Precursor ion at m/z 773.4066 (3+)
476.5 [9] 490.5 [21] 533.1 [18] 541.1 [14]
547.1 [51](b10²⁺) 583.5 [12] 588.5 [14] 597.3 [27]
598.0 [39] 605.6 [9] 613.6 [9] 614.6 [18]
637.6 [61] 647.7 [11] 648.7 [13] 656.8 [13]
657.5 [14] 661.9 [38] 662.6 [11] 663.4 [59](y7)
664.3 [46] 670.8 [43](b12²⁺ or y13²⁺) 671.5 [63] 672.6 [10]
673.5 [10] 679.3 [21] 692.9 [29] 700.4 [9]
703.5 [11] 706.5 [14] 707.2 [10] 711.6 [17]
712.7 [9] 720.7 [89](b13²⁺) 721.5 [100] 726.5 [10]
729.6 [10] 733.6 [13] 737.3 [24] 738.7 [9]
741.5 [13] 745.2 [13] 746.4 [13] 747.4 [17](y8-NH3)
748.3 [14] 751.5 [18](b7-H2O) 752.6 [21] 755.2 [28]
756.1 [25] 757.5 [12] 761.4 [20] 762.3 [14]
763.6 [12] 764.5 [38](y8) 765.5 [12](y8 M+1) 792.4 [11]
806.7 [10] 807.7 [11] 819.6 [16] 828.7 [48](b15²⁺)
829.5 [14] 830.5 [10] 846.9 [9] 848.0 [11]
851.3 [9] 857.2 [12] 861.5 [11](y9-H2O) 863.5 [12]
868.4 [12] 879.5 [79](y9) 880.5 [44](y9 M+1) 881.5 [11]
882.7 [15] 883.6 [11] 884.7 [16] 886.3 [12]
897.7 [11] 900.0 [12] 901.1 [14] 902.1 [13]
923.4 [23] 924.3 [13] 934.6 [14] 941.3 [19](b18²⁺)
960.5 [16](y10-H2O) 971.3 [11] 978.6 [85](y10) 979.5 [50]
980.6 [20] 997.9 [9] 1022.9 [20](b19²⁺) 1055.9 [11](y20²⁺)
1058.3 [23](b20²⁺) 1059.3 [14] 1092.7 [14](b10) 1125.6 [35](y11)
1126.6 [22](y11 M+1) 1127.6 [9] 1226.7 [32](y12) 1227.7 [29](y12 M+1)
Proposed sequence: HADKFGLPIITFVDTPGAYAGK
Estimated probability: 99%
Close rivals: none found
Modified residues: none
Elemental formula: C109H164N26O30
Calculated monoisotopic mass: 2317.2107 Da
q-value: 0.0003
Species: Chlamydomonas reinhardtii
Neutral mass: 2317.198 Da

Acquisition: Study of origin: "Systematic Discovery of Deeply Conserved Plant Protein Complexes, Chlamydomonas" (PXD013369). Derived from Chlamydomonas reinhardtii. Experimental condition: run type: fraction series; strain: UTEX 2337 (cell wall-less); material: whole cells; extract: nuclear extract (CelLytic PN kit); method: size exclusion fractionation (BioSep-SEC-s4000), Orbitrap Fusion; fraction: 34. Digestion enzyme: trypsin. Low-resolution MS/MS; allow 0.5 m/z on fragment masses.